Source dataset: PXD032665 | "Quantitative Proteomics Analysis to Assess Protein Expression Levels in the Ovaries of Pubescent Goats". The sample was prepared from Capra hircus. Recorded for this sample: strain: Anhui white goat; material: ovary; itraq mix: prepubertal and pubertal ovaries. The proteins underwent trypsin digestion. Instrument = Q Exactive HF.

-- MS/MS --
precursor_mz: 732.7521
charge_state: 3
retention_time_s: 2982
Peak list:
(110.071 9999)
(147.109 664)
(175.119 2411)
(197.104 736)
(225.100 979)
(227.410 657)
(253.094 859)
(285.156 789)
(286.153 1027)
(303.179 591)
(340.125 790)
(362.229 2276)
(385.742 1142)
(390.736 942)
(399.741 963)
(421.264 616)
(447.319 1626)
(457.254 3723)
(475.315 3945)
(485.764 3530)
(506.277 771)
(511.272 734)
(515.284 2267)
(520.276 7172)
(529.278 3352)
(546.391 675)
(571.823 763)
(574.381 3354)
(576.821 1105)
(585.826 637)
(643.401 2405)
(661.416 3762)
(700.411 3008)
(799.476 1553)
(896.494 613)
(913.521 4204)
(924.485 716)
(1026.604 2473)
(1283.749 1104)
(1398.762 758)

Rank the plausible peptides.
[iTRAQ8plex]-GLVSHN[Deamidated]GSLINVGNLLQR (confidence 98%)

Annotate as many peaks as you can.
110.071 is imm. H; 175.119 is y1; 197.104 is int(SH-CO); 225.100 is int(SH); 253.094 is int(HN[Deamidated]); 285.156 is int(GNL); 286.153 is y2-NH3; 303.179 is y2; 340.125 is int(SHN[Deamidated]); 362.229 is b1; 390.736 is b5-H2O++; 399.741 is b5++; 447.319 is a2; 457.254 is b6++; 475.315 is b2; 485.764 is b7++; 520.276 is b8-H2O++; 529.278 is b8++; 546.391 is a3; 574.381 is b3; 576.821 is b9-H2O++; 585.826 is b9++; 643.401 is y5; 661.416 is b4; 700.411 is y6; 799.476 is y7; 896.494 is b6-NH3; 913.521 is b6; 1026.604 is y9; 1283.749 is b10; 1398.762 is y13